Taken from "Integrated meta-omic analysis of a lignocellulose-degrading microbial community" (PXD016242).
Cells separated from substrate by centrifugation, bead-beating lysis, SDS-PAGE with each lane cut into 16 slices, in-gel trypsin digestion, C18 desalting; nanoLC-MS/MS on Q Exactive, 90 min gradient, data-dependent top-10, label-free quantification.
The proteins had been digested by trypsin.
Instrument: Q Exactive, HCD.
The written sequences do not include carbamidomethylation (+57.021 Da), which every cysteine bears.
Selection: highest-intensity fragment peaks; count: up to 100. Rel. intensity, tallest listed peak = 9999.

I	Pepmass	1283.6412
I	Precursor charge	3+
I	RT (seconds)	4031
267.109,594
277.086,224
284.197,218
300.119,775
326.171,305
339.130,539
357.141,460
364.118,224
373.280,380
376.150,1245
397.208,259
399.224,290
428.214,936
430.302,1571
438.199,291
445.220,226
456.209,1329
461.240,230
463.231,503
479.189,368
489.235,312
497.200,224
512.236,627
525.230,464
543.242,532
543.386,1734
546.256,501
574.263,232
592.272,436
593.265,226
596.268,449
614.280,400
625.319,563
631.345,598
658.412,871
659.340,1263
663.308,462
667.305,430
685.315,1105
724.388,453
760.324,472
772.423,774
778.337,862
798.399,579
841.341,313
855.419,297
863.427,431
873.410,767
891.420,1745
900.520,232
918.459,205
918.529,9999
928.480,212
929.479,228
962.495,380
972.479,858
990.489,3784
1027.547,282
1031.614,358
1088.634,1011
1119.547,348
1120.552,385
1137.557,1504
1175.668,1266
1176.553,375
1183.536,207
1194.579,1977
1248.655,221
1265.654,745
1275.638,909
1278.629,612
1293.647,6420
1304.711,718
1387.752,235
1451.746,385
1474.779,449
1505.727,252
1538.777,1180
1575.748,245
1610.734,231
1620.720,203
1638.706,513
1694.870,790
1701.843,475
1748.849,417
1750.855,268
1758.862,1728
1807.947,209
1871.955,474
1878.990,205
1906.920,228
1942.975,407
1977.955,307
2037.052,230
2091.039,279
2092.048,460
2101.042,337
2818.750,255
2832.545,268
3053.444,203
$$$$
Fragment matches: 267.11 (b2), 277.09 (internal-M[Oxidation]E), 284.20 (internal-LGL), 300.12 (internal-PDS), 326.17 (internal-PVE), 357.14 (internal-PDSG), 364.12 (internal-SM[Oxidation]E), 373.28 (y3), 376.15 (internal-PYD), 397.21 (internal-PVEA), 399.22 (internal-ADLV), 430.30 (y4), 445.22 (b4-H2O), 456.21 (internal-PDSGV), 463.23 (b4), 489.24 (internal-IPYD), 512.24 (internal-PVEAD), 543.24 (internal-PDSGVS), 543.39 (y5), 546.26 (internal-PYDLG), 574.26 (b5-H2O), 592.27 (b5), 625.32 (internal-PVEADL), 658.41 (y6), 659.34 (internal-PYDLGL), 663.31 (b6), 760.32 (b7-H2O), 778.34 (b7), 863.43 (a8), 873.41 (b8-H2O), 891.42 (b8), 900.52 (y8-H2O), 918.53 (y8), 962.50 (a9), 972.48 (b9-H2O), 990.49 (b9), 1031.61 (y9), 1088.63 (y10), 1119.55 (b10-H2O), 1120.55 (y22-NH3++), 1137.56 (b10), 1175.67 (y11), 1194.58 (b11), 1265.65 (a12), 1275.64 (b12-H2O), 1278.63 (y25++), 1293.65 (b12), 1304.71 (y12), 1387.75 (y13-CH4SO), 1451.75 (y13), 1474.78 (y14-CH4SO), 1505.73 (b14), 1538.78 (y14), 1694.87 (y16-CH4SO), 1701.84 (y15), 1748.85 (b17), 1758.86 (y16), 1807.95 (y17-CH4SO), 1871.96 (y17), 1878.99 (y18-CH4SO), 1906.92 (b19), 1942.98 (y18), 1977.96 (b20), 2037.05 (y20-CH4SO), 2091.04 (b21), 2092.05 (b21 M+1), 2101.04 (y20)
Best hit: EHPVEADLVFGVPDSGVSAALGYSM[Oxidation]ESGIPYDLGLIK, probability 0.99
Modifications: oxidation on M25
Chemical formula: C173H266N40O57S
Precursor error: +3.9 ppm
Share of listed intensity explained: 83%
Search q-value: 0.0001
Protein: Amidophosphoribosyltransferase (purF, A3DEV2)
Protein positions: 302-338
Species: Acetivibrio thermocellus
Precursor neutral mass: 3847.902 Da
Order not shown by the fragments: E1-H2, P3-V4, P13-D14, S15-V17, S18-A19, P30-Y31, L35-K37